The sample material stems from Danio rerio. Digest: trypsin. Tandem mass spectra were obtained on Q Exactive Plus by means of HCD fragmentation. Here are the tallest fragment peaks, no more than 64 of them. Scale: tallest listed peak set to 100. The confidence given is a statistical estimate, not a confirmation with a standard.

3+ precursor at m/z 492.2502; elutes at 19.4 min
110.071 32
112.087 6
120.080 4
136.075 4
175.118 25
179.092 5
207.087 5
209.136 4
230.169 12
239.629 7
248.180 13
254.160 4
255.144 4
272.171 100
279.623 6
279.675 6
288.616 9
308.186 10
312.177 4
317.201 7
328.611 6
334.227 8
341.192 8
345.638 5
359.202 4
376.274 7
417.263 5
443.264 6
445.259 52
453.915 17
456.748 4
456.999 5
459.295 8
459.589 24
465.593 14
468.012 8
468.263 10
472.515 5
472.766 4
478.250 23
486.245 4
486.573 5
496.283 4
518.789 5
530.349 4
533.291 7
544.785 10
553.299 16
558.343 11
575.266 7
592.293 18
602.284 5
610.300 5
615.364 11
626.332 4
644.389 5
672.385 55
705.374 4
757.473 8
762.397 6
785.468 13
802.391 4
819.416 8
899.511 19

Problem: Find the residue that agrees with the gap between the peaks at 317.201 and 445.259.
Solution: The difference is 128.058, which corresponds to glutamine (Q), residue mass 128.059.

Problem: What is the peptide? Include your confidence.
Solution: (tmt)-SQLGGLNHS(ph)PR
Confidence: 0.99

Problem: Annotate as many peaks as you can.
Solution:
m/z 110.07: H immonium
m/z 112.09: R-NH3 immonium
m/z 175.12: y1
m/z 230.17: whole tag
m/z 239.63: y4-H3PO4 2+
m/z 254.16: y2-H2O
m/z 255.14: y2-NH3
m/z 272.17: y2
m/z 288.62: y4 2+
m/z 317.20: b1
m/z 341.19: y3-H3PO4
m/z 345.64: y5 2+
m/z 417.26: a2
m/z 445.26: b2
m/z 459.59: parent-H3PO4 3+
m/z 478.25: y4-H3PO4
m/z 486.25: parent-H2O 3+
m/z 486.57: parent-NH3 3+
m/z 518.79: b8 2+
m/z 530.35: a3
m/z 553.30: b9-H3PO4 2+
m/z 558.34: b3
m/z 592.29: y5-H3PO4
m/z 602.28: b9 2+
m/z 615.36: b4
m/z 644.39: a5
m/z 672.39: b5
m/z 705.37: y6-H3PO4
m/z 757.47: a6
m/z 762.40: y7-H3PO4
m/z 785.47: b6
m/z 819.42: y8-H3PO4
m/z 899.51: b7

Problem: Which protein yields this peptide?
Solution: 5'-3' exoribonuclease 1 (xrn1, F1Q4U5), residues 1202 to 1212.

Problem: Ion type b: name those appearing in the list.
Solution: b1, b2, b3, b4, b5, b6, b7, b8 and b9.